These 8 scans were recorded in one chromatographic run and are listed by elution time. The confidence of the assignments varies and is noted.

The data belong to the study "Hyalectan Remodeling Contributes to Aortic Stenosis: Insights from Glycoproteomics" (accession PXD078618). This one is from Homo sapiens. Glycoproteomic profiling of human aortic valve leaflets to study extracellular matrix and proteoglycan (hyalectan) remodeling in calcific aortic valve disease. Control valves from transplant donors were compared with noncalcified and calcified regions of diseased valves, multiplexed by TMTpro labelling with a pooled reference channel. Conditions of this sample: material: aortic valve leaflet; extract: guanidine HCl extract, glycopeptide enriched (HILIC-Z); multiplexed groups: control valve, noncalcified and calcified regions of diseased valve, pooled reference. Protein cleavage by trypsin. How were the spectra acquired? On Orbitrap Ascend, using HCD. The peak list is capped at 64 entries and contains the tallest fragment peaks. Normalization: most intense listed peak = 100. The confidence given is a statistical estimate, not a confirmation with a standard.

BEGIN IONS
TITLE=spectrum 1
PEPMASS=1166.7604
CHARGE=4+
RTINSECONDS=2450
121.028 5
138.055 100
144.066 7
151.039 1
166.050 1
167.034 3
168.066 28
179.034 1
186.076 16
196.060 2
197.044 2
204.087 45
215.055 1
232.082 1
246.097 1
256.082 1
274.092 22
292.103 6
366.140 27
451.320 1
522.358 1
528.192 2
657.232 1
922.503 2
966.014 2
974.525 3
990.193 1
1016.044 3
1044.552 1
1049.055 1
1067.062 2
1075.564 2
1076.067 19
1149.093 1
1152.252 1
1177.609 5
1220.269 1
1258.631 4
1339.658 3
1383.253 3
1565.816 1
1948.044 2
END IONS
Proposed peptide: no reliable match
Observed mass: 4663.012 Da

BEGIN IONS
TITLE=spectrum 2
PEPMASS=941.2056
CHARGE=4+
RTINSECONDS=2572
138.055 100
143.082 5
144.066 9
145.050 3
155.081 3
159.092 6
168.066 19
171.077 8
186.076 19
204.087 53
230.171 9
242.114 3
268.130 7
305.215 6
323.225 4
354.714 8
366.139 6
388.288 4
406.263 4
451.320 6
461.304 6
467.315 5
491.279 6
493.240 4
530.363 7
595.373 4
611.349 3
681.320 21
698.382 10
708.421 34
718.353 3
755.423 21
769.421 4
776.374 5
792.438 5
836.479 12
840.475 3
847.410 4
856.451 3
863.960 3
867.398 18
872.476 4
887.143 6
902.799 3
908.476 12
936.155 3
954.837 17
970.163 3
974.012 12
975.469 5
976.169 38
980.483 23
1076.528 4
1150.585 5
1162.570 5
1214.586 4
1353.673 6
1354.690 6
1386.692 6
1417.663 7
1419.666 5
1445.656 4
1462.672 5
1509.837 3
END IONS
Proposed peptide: (tmtpro)-TC(cam)DWLPK(tmtpro)PNM(ox)SASC(cam)K(tmtpro) plus an N-glycan near 1038 Da; its composition is open (strong)
Observed mass: 3760.793 Da
What each peak is: {"138.055": "HexNAc fragment oxonium", "204.087": "HexNAc oxonium", "976.169": "Y1^3", "980.483": "b5", "681.320": "b3", "755.423": "b7^2", "186.076": "HexNAc-H2O oxonium", "168.066": "HexNAc-2H2O oxonium", "867.398": "b4", "908.476": "Y0^3", "698.382": "y3", "144.066": "HexNAc fragment oxonium", "530.363": "PK(tmtpro) internal", "305.215": "cleaved tag", "159.092": "imm. W", "366.139": "HexHexNAc oxonium", "451.320": "y1", "1150.585": "y14-H2O^2", "493.240": "y6-H2O^2", "406.263": "b1", "769.421": "y4", "872.476": "y10^2", "1214.586": "y8", "856.451": "y5", "611.349": "y2", "840.475": "y10-CH4SO^2", "1509.837": "b7", "863.960": "y10-NH3^2"}

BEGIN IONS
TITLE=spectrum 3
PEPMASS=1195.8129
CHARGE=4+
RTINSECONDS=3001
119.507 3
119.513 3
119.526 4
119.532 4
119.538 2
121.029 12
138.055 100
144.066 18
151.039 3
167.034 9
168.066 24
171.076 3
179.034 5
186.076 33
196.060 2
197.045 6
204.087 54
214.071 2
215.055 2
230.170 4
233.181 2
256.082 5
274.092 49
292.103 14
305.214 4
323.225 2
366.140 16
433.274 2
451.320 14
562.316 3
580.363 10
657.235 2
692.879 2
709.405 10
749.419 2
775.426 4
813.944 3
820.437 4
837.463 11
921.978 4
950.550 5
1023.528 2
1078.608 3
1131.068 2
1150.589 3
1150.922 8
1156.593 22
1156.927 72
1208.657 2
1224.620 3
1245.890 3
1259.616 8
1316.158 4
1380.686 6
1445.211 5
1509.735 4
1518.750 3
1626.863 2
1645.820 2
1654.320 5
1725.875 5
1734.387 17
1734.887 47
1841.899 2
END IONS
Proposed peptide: (tmtpro)-QEVNPVRQEIESETTSEEQIQEEK(tmtpro) + O-linked sugar of composition HexNAc2Hex2NeuAc2 (+1312.455 Da) (site open) (strong)
Observed mass: 4779.222 Da
What each peak is: {"138.055": "HexNAc fragment oxonium", "1156.927": "Y0^3 M+1", "204.087": "HexNAc oxonium", "274.092": "NeuAc-H2O oxonium", "1734.887": "Y0^2 M+1", "186.076": "HexNAc-H2O oxonium", "168.066": "HexNAc-2H2O oxonium", "1156.593": "Y0^3", "144.066": "HexNAc fragment oxonium", "1734.387": "Y0^2", "366.140": "HexHexNAc oxonium", "451.320": "y1", "292.103": "NeuAc oxonium", "837.463": "y4", "709.405": "y3", "580.363": "y2", "1259.616": "b19^2", "950.550": "y5", "1445.211": "y22-NH3^2", "820.437": "y4-NH3", "921.978": "b13^2", "1316.158": "b20^2", "305.214": "cleaved tag", "775.426": "b4", "1509.735": "y23-NH3^2", "813.944": "b11^2", "562.316": "b2", "1078.608": "y6", "433.274": "b1", "1841.899": "y13", "749.419": "b10^2", "692.879": "b9^2", "1131.068": "b17^2", "657.235": "HexHexNAcNeuAc oxonium"}

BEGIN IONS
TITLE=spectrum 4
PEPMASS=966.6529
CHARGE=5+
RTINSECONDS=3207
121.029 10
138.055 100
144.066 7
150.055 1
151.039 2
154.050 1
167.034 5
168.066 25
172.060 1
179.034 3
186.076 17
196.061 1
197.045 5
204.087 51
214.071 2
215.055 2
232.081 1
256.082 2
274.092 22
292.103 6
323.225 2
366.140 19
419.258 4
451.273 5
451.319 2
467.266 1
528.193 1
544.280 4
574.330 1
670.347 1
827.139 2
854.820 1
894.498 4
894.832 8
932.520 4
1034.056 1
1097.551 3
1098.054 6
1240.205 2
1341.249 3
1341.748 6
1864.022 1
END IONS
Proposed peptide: no peptide assigned
Observed mass: 4828.228 Da

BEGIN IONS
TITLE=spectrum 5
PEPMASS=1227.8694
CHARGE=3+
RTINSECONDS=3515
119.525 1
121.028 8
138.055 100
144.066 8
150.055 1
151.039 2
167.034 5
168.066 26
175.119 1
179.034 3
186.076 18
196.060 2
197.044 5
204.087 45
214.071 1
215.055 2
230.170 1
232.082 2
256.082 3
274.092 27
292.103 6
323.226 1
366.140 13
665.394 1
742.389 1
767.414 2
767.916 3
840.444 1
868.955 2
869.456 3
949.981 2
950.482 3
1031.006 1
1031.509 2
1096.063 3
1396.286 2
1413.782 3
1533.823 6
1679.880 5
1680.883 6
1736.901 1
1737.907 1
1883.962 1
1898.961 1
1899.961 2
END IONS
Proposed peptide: (tmtpro)-NFVITYN(HexNAc4Hex5Fuc1NeuAc2)R (strong)
Monoisotopic mass: 3680.5669 Da; Cleavages seen: 2 of 7; Protein match: Cathepsin F (CTSF, Q9UBX1); Observed mass: 3680.586 Da
What each peak is: {"138.055": "HexNAc fragment oxonium", "204.087": "HexNAc oxonium", "274.092": "NeuAc-H2O oxonium", "168.066": "HexNAc-2H2O oxonium", "186.076": "HexNAc-H2O oxonium", "366.140": "HexHexNAc oxonium", "144.066": "HexNAc fragment oxonium", "1533.823": "Y1", "292.103": "NeuAc oxonium", "1680.883": "Y1+Fuc M+1", "1679.880": "Y1+Fuc", "869.456": "Y2^2 M+1", "950.482": "Y3^2 M+1", "767.916": "Y1^2 M+1", "767.414": "Y1^2", "1899.961": "Y3 M+1", "1031.509": "Y4^2 M+1", "868.955": "Y2^2", "949.981": "Y3^2", "1031.006": "Y4^2", "1737.907": "Y2 M+1", "1898.961": "Y3", "1736.901": "Y2", "840.444": "Y1+Fuc^2", "665.394": "b3", "175.119": "y1"}

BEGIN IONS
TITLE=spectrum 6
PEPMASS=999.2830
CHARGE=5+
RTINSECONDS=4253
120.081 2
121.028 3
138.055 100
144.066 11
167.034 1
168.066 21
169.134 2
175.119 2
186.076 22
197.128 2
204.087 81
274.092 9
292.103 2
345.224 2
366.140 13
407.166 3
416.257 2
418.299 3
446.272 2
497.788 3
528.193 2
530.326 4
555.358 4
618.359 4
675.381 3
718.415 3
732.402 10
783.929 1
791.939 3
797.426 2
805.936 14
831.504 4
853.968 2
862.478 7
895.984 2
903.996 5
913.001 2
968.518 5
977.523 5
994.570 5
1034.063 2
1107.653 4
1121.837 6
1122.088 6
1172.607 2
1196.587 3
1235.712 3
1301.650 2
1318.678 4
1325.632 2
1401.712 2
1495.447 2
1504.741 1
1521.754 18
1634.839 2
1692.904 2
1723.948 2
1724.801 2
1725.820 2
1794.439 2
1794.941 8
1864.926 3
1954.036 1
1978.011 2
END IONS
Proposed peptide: (tmtpro)-IHYLYLQNNFITELPVESFQNATGLR, glycosylated (about 1607 Da of glycan, composition uncertain), taking the precursor as the M+1 isotope peak (strong)
Observed mass: 4991.379 Da
What each peak is: {"138.055": "HexNAc fragment oxonium", "204.087": "HexNAc oxonium", "186.076": "HexNAc-H2O oxonium", "168.066": "HexNAc-2H2O oxonium", "805.936": "b10^2", "366.140": "HexHexNAc oxonium", "144.066": "HexNAc fragment oxonium", "732.402": "b9^2", "862.478": "b11^2", "994.570": "b5", "903.996": "b12-H2O^2", "968.518": "b13-H2O^2", "977.523": "b13^2", "1107.653": "b6", "555.358": "b2", "1318.678": "y12", "831.504": "b4", "618.359": "b7^2", "497.788": "b5^2", "675.381": "b8^2", "718.415": "b3", "418.299": "b1", "1235.712": "b7", "175.119": "y1", "416.257": "b4^2", "797.426": "b10-NH3^2", "1034.063": "b14^2", "120.081": "imm. F", "345.224": "y3", "853.968": "b11-NH3^2", "1301.650": "y12-NH3", "1692.904": "Y0^2", "1723.948": "b11", "446.272": "y4", "169.134": "PV-CO internal", "197.128": "PV internal", "1794.439": "Y1^2", "528.193": "Hex2HexNAc oxonium", "913.001": "b12^2", "1954.036": "b13"}

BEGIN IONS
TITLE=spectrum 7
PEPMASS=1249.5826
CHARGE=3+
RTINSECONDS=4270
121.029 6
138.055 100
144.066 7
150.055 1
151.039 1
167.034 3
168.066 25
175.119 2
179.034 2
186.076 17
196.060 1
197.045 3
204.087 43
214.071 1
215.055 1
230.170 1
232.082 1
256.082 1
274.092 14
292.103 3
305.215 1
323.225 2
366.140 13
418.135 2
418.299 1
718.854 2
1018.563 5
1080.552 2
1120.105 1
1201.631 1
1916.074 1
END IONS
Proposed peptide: unknown
Observed mass: 3745.726 Da

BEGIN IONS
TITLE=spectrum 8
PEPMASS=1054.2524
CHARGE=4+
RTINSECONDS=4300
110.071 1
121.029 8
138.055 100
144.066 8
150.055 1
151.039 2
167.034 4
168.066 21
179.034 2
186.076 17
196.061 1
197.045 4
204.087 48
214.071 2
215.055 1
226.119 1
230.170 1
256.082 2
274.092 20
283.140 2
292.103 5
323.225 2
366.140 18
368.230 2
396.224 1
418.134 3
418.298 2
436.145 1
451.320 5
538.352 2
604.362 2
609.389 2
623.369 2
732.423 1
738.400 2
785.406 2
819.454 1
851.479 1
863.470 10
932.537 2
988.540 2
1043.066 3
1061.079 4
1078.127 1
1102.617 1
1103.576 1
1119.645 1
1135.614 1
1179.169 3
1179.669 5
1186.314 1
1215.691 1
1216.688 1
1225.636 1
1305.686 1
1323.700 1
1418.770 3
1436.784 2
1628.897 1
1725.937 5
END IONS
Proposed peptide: unassigned
Observed mass: 4212.980 Da